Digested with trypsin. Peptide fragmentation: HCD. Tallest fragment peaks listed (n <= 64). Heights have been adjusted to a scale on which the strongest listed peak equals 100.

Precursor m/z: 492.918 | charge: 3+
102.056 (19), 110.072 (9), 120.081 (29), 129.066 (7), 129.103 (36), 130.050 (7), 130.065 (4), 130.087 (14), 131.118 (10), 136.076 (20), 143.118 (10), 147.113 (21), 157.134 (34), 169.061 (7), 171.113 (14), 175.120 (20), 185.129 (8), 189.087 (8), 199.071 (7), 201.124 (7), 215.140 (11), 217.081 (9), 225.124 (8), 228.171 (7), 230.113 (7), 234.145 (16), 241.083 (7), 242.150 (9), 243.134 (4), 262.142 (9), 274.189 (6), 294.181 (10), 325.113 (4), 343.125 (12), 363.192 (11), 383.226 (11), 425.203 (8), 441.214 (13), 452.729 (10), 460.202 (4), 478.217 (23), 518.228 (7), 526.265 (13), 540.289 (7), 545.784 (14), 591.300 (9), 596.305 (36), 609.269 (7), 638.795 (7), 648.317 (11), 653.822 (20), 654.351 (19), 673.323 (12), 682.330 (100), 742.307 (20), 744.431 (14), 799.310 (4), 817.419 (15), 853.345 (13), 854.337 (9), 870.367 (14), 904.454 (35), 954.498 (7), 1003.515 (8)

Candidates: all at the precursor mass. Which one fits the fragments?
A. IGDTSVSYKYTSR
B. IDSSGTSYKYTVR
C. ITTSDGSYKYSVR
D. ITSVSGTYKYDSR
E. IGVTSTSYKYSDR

Selected: A, IGDTSVSYKYTSR. Count the b and y ions that match: 13 for A, 4 for B, 4 for C, 3 for D and 4 for E.

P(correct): 0.99
Peak assignments:
mz,ion
175.120,y1
363.192,y3
526.265,y4
654.351,y5
817.419,y6
904.454,y7
452.729,y7++
1003.515,y8
545.784,y9++
596.305,y10++
653.822,y11++
682.330,y12++
171.113,b2
673.323,y12-H2O++
143.118,a2
189.087,int. TS
199.071,int. DT-H2O
217.081,int. DT
136.076,imm(Y)